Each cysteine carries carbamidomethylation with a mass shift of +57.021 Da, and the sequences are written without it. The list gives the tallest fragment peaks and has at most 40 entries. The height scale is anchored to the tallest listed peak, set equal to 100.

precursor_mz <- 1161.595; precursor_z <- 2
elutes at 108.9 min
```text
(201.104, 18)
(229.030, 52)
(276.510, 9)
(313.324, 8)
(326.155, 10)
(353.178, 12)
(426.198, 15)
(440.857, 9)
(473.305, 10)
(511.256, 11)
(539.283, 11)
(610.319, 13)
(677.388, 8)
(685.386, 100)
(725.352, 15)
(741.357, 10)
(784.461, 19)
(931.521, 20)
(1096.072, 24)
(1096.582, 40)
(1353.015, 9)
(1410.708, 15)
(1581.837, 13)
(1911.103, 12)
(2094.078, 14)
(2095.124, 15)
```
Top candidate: MPPSASAVDFFQLFVPDNVLK
Certainty: 0.90
Molecular formula: C109H164N24O30S
Matched intensity: 64%
Cleavages seen: 8 of 20
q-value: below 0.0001
Protein: PiggyBac transposable element-derived protein 5 (PGBD5, Q8N414)
Precursor neutral mass: 2321.175 Da
Matched peaks:
201.104 a2+
326.155 b3+
353.178 internal PPSA
426.198 internal VPDN
473.305 y4+
539.283 internal PDNVL
685.386 y6+
741.357 b8+
784.461 y7+
931.521 y8+
1096.072 y20++
1096.582 y20++ 13C
1581.837 y13+
2094.078 y19+

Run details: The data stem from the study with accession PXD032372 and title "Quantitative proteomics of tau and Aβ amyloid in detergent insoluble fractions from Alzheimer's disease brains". The biological source of the sample is Homo sapiens. The sample: material: frontal cortex; clinical group: Alzheimer's disease. The peptides come from proteins digested with trypsin. The instrument in this experiment was Orbitrap Eclipse; ions were fragmented by HCD.